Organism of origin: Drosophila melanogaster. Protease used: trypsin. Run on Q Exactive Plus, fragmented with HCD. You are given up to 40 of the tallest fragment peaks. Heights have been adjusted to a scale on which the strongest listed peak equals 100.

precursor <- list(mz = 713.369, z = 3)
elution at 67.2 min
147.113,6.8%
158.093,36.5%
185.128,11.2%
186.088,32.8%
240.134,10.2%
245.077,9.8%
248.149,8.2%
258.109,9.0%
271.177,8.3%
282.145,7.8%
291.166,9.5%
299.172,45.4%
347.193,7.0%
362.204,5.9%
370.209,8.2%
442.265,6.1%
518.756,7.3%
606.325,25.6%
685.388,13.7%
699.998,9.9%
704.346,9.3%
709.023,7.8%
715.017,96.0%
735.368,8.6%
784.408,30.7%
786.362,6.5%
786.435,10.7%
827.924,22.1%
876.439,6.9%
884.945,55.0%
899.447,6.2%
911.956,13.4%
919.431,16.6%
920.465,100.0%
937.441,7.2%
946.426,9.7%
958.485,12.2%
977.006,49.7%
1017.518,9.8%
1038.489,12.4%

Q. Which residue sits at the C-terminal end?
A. K, that is, lysine.

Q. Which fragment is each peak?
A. 147.11 y1 +K; 347.19 y3 +AE; 685.39 y6 +PLQ; 786.44 y7 +T; 958.49 y9 +GD; 784.41 y14 2+; 827.92 y15 2+ +S; 884.95 y16 2+ +N; 920.47 y17 2+ +A; 977.01 y18 2+ +L; 186.09 b2 +NA; 299.17 b3 +L; 370.21 b4 +A; 876.44 y16-NH3 2+; 911.96 y17-NH3 2+; 282.15 b3-NH3; 158.09 a2; 271.18 a3; 185.13 internal AL

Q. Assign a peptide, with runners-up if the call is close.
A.
#1 NALANSPQRLDGDTPLQAEK - high, 99%